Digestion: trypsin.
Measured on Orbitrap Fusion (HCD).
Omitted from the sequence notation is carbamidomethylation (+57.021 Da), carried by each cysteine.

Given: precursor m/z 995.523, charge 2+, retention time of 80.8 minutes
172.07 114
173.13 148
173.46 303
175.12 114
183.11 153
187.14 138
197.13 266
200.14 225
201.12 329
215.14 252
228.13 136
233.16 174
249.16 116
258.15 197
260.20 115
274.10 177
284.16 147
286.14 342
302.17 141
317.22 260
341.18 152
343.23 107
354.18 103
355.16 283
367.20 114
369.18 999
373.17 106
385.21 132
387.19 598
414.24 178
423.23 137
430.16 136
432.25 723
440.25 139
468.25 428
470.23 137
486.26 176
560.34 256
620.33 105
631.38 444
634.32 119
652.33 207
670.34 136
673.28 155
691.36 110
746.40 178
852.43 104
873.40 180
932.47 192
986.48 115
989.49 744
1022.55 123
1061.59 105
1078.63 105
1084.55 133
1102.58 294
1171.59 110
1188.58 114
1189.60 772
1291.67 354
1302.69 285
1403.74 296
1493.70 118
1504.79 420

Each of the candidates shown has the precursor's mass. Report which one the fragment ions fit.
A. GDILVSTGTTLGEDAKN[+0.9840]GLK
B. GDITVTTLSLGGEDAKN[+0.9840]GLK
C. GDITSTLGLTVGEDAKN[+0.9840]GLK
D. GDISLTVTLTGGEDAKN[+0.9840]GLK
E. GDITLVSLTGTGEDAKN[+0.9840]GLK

B

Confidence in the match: 0.98
Ions assigned: 173.13 internal TV-28, 183.11 internal TV-18, 187.14 internal IT-28, 197.13 internal IT-18, 200.14 internal AK, 201.12 internal TV, 215.14 internal IT, 228.13 internal LGG, 258.15 a3, 260.20 y2, 284.16 internal TVT-18, 286.14 b3, 302.17 internal TVT, 317.22 y3, 369.18 b4-18, 387.19 b4, 414.24 y4-18, 432.25 y4, 468.25 b5-18, 486.26 b5, 560.34 y5, 631.38 y6, 670.34 b7-18, 746.40 y7, 932.47 y9, 989.49 y10, 1102.58 y11, 1171.59 y12-18, 1189.60 y12, 1302.69 y13, 1403.74 y14, 1504.79 y15